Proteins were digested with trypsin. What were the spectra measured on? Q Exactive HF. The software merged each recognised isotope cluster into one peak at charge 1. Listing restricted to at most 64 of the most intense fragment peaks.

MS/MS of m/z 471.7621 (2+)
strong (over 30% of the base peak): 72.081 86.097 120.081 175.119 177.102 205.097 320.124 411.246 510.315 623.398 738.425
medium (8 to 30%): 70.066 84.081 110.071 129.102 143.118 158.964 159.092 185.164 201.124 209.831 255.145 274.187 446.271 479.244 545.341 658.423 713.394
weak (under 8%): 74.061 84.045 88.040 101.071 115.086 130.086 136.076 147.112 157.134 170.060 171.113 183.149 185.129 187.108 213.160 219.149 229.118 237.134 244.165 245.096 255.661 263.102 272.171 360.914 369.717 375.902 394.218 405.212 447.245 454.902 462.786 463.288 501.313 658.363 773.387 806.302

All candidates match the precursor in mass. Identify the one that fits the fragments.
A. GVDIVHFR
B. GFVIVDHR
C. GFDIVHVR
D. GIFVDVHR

Answer: C

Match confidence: 0.99
Identified fragments: 72.081 [immonium V], 86.097 [immonium L/I], 88.040 [immonium D], 110.071 [immonium H], 120.081 [immonium F], 175.119 [y_1], 177.102 [a_2], 185.164 [internal-IV-CO], 201.124 [internal-DI-CO], 205.097 [b_2], 213.160 [internal-IV], 229.118 [internal-DI], 237.134 [internal-VH], 255.661 [y_4^2], 263.102 [internal-FD], 274.187 [y_2], 320.124 [b_3], 369.717 [y_6^2], 394.218 [y_3-NH3], 411.246 [y_3], 510.315 [y_4], 623.398 [y_5], 738.425 [y_6]